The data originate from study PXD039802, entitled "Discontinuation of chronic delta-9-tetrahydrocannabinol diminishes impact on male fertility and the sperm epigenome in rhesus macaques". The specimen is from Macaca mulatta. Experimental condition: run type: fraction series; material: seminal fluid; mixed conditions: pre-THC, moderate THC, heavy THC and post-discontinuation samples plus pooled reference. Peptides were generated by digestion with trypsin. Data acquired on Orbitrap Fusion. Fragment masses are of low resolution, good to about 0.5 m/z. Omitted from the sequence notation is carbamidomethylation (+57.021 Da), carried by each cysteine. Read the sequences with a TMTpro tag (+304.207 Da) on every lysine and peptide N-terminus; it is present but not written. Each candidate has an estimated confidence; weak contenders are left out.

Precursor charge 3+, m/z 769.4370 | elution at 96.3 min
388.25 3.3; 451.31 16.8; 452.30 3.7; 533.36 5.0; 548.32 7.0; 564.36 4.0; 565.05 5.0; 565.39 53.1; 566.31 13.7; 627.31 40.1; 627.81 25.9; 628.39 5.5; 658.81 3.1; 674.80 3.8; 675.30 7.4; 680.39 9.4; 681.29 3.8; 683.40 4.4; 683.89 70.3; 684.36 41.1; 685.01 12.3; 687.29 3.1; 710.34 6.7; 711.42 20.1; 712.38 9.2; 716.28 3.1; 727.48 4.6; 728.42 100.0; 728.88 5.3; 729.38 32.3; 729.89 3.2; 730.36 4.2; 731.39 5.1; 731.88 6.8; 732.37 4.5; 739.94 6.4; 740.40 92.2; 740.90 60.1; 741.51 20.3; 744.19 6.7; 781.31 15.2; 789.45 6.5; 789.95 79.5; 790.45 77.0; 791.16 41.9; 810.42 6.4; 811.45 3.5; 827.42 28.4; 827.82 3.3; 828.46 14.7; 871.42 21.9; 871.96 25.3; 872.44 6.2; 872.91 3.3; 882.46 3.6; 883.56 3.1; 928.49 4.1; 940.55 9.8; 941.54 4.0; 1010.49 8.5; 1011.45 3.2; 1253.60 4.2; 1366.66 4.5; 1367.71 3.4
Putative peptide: DIFTTQNELLVYNK
Posterior probability: 0.99
Elemental formula: C93[13C]14H170N20[15N]4O31 | Calculated monoisotopic mass: 2305.2815 Da | Matched intensity: 59% | Backbone bonds with an ion: 10 of 13 | Neutral mass: 2305.289 Da | Residues the ladder does not order: D1-I2, N7-E8
Ions assigned: y3 at 728.42, b10^2 at 740.40, b11^2 at 789.95, b9^2 at 683.89, y2 at 565.39, b8^2 at 627.31, y4 at 827.42, b12^2 at 871.96, y3-NH3 at 711.42, y1 at 451.31, b4 or b11-H2O^2 at 781.31, y2 13C at 566.31, y5 at 940.55, b3 at 680.39, y3-NH3 13C at 712.38, b6 at 1010.49, y2-NH3 at 548.32, y4-NH3 at 810.42, b10-H2O^2 at 731.39, b2 at 533.36, b9 at 1366.66, b8 at 1253.60, b13^2 at 928.49, y5 13C at 941.54, b9-H2O^2 at 674.80, b3 13C at 681.29, y1 13C at 452.30, b5 at 882.46, y4-NH3 13C at 811.45, b9 13C at 1367.71, b6 13C at 1011.45